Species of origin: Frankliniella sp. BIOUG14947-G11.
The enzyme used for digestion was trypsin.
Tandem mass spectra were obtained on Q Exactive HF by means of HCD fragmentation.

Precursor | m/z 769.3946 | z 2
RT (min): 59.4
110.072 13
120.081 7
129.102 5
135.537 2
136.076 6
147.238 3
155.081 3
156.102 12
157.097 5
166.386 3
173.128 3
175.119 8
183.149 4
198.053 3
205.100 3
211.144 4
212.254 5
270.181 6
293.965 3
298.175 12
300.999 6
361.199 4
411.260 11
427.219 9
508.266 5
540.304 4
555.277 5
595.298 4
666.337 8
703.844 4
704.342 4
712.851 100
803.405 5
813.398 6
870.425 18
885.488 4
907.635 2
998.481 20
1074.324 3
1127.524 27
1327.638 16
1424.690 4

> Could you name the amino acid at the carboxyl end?
Arginine, R.

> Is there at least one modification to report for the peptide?
Yes - lactylation on K3.

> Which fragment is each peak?
y1 at 175.12 | y2 at 361.20 | y3 at 508.27 | y4 at 595.30 | y5 at 666.34 | y6 at 813.40 | y7 at 870.43 | y8 at 998.48 | y9 at 1127.52 | y10 at 1327.64 | y11 at 1424.69 | y11^2+ at 712.85 | b2 at 211.14 | b3 at 411.26 | b4 at 540.30 | y11-H2O^2+ at 703.84 | y11-NH3^2+ at 704.34 | a2 at 183.15 | int PK[Lactyl]-CO at 270.18 | int PK[Lactyl] at 298.18 | int PK[Lactyl]E at 427.22 | int PK[Lactyl]EQ at 555.28 | imm. F at 120.08

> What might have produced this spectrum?
- IPK[Lactyl]EQGFASFWR: 0.90

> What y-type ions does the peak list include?
y1, y2, y3, y4, y5, y6, y7, y8, y9, y10 and y11.